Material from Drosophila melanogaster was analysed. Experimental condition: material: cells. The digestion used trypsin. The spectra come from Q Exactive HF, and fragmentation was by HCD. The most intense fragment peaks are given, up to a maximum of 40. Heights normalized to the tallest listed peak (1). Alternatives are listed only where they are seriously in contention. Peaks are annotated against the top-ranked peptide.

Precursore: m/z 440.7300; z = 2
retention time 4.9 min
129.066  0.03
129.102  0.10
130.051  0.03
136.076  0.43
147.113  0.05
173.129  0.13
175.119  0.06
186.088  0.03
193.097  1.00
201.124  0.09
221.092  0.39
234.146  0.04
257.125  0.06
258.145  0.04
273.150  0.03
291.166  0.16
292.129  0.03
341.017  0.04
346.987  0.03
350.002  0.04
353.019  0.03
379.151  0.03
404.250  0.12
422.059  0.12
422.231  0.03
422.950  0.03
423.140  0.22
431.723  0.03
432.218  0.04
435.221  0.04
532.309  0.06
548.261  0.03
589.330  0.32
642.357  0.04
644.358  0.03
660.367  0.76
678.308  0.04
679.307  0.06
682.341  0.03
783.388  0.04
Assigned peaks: 147.113 -> y1 +K | 234.146 -> y2 +S | 291.166 -> y3 +G | 404.250 -> y4 +L | 532.309 -> y5 +Q | 589.330 -> y6 +G | 660.367 -> y7 +A | 221.092 -> b2 +GY | 292.129 -> b3 +A | 129.102 -> y1-H2O | 258.145 -> y5-NH3^2 | 642.357 -> y7-H2O | 193.097 -> a2 | 431.723 -> parent-H2O^2 | 432.218 -> parent-NH3^2 | 129.066 -> internal AG | 186.088 -> internal GQ | 257.125 -> internal AGQ | 136.076 -> imm. Y
Candidates:
  GYAGQLGSK (0.99)
Molecular formula: C38H61N11O13
Precursor error: +0.5 ppm
Matched intensity: 76%
Bonds covered: 7 of 8
Precursor neutral mass: 879.445 Da
Residues the ladder does not order: G1-Y2